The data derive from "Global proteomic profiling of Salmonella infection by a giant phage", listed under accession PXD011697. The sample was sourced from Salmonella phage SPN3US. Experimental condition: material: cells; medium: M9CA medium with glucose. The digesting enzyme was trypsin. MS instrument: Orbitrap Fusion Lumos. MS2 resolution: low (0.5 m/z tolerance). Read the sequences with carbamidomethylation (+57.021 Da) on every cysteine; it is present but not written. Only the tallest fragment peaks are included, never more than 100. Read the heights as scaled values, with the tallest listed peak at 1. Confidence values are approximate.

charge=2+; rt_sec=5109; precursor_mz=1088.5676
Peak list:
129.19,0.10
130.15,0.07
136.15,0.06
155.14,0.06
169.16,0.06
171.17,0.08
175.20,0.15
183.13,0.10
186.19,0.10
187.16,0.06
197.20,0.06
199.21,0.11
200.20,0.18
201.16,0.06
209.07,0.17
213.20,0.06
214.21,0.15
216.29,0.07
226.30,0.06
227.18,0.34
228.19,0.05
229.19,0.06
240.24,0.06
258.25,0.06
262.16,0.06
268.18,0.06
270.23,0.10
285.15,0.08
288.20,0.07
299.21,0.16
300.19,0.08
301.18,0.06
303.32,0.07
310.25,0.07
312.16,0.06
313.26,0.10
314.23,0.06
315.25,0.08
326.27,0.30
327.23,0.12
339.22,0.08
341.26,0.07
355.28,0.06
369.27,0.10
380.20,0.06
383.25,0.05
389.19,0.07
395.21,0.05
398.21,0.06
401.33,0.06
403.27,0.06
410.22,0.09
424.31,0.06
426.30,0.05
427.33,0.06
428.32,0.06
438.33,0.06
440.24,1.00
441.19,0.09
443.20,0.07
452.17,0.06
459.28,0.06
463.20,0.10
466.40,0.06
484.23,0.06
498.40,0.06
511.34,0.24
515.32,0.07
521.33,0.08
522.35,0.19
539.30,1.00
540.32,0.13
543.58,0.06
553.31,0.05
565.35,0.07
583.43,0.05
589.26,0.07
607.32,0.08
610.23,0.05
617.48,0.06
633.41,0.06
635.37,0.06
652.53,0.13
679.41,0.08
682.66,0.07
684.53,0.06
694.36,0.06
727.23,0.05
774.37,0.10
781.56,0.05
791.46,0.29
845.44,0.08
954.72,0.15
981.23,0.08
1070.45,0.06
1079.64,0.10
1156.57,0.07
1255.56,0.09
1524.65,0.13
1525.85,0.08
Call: [Acetyl]-LAVNVIPGDVTTYPEYVQR (0.90)
Modifications: acetylation on the N-terminus
Molecular formula: C99H154N24O31
Calculated monoisotopic mass: 2175.1212 Da
Cleavages seen: 13 of 18
From protein: Uncharacterized protein (SPN3US_0065, G5DEF8)
Measured neutral mass: 2175.121 Da
Stretches of unproven order: L1-A2, P7-D9, Y16-V17
Identified fragments: 539.30 -> b5; 440.24 -> b4; 227.18 -> b2; 326.27 -> b3; 791.46 -> y6; 511.34 -> a5; 522.35 -> b5-NH3; 209.07 -> b2-H2O; 954.72 -> y7; 175.20 -> y1; 652.53 -> b6; 1524.65 -> y13; 540.32 -> b5 iso1; 199.21 -> a2; 774.37 -> y6-NH3; 1079.64 -> parent-H2O(2+); 441.19 -> b4 iso1; 1255.56 -> y10; 1525.85 -> y13 iso1; 285.15 -> y2-H2O; 521.33 -> b5-H2O; 303.32 -> y2; 1156.57 -> y9; 565.35 -> y4; 635.37 -> b6-NH3; 136.15 -> Y immonium; 694.36 -> y5